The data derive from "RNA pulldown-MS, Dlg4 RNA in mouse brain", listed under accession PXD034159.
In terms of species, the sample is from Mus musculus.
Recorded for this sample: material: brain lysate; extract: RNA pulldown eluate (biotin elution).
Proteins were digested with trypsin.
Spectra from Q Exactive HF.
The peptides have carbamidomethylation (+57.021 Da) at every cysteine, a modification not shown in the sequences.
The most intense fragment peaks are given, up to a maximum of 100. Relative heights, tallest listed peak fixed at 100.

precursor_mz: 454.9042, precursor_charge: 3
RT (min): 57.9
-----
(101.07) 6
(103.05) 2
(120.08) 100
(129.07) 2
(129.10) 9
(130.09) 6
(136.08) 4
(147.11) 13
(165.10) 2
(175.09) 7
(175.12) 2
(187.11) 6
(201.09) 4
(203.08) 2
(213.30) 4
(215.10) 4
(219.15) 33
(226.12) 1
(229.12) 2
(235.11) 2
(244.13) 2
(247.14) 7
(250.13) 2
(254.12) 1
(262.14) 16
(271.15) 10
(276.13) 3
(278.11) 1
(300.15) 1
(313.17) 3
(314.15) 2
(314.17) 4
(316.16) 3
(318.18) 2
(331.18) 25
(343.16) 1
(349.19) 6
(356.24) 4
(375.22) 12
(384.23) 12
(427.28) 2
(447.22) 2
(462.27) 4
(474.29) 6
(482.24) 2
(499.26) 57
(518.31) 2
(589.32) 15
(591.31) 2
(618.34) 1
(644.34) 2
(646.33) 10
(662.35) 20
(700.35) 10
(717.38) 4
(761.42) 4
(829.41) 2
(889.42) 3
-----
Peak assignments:
101.07	immonium Q
120.08	immonium F
129.10	y1-H2O
130.09	y1-NH3
147.11	y1
187.11	int. DV-CO
215.10	int. DV
229.12	int. LD
244.13	y2-H2O
250.13	b4²⁺
254.12	b2-NH3
262.14	y2
271.15	b2
276.13	int. FQ
343.16	int. NLD
356.24	a3
375.22	y3
384.23	b3
474.29	y4
482.24	b4-NH3
499.26	b4
589.32	y5
618.34	a5
646.33	b5
700.35	y6-NH3
717.38	y6
889.42	b7
Leading candidate: RNLDFQDVLDK, 0.99
Molecular formula: C59H95N17O20; Calculated monoisotopic mass: 1361.6939 Da; Matched intensity: 67%; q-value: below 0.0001; Source protein: RNA-splicing ligase RtcB homolog (Rtcb, Q99LF4); Location: 441-451; Observed mass: 1361.691 Da; Residues the ladder does not order: R1-N2